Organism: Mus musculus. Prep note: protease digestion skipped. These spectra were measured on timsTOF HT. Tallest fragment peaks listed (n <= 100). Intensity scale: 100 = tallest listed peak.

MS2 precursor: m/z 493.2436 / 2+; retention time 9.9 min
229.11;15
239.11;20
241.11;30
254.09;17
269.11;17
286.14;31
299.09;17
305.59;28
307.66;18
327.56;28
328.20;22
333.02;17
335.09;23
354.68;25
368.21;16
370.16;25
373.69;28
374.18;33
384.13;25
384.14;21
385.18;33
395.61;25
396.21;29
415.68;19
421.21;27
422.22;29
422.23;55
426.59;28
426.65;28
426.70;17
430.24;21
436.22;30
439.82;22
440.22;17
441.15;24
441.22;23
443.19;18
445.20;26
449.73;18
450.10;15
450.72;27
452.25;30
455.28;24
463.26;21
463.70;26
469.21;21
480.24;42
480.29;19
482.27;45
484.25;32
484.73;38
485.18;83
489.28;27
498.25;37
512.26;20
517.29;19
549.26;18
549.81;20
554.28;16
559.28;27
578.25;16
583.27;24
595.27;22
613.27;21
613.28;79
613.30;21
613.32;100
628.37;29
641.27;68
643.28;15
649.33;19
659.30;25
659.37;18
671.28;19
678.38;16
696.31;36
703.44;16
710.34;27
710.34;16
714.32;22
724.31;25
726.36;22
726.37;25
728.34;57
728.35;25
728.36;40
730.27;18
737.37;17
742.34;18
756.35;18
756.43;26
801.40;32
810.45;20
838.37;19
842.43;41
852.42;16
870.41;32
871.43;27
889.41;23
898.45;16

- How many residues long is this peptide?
  Length: 9 residues.

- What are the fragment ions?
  {"y4": 482.27, "y5 +M": 613.32, "y6 +D": 728.34, "y7^2+ +L": 421.21, "y8 +G": 898.45, "y8^2+": 449.73, "b6": 641.27, "b8 +TK": 870.41, "y6-H2O": 710.34, "b7-H2O": 724.31, "b8-H2O": 852.42, "b8-H2O^2+": 426.70, "precursor-NH3^2+": 484.73}

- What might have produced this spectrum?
  SGLDMHTKP
Estimated probability: 0.99

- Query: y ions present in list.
  y4, y5, y6, y7 and y8.

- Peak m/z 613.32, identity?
  The signal at m/z 613.32 corresponds to y5, namely the last 5 residues (MHTKP), charge 1+.

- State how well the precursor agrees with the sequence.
  With a calculated m/z of 493.2422, the error comes to +2.8 ppm.